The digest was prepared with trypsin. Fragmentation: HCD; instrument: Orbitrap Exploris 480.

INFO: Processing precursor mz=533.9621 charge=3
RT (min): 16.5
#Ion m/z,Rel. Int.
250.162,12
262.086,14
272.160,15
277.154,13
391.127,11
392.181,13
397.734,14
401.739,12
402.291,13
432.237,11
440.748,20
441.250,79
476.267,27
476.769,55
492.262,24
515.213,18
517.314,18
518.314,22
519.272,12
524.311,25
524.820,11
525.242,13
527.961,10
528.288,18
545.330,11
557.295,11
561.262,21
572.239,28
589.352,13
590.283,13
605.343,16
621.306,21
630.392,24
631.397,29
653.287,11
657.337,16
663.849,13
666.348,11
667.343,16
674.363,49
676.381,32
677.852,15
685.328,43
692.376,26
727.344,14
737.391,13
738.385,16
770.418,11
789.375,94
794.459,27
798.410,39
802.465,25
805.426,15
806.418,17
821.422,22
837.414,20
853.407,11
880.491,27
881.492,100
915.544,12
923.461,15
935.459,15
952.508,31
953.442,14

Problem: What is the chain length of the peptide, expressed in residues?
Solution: A total of 15 residues.

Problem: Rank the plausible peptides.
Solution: ERGGDGILKEGEIVK (almost certain, 99%)

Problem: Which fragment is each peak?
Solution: 401.739 y7++ | 515.213 b5 | 519.272 b10-H2O++ | 527.961 precursor-H2O+++ | 528.288 precursor-NH3+++ | 545.330 y5 | 572.239 b6 | 621.306 b12++ | 657.337 y6-NH3 | 674.363 y6 | 677.852 b13++ | 685.328 b7 | 770.418 a8 | 798.410 b8 | 802.465 y7 | 915.544 y8
Further peaks fit a co-eluting peptide: M(ox)NESIAMVR, charge 2, m/z 533.75; its peaks: 262.086 b2 | 391.127 b3 | 476.267 y4 | 589.352 y5 | 676.381 y6 | 805.426 y7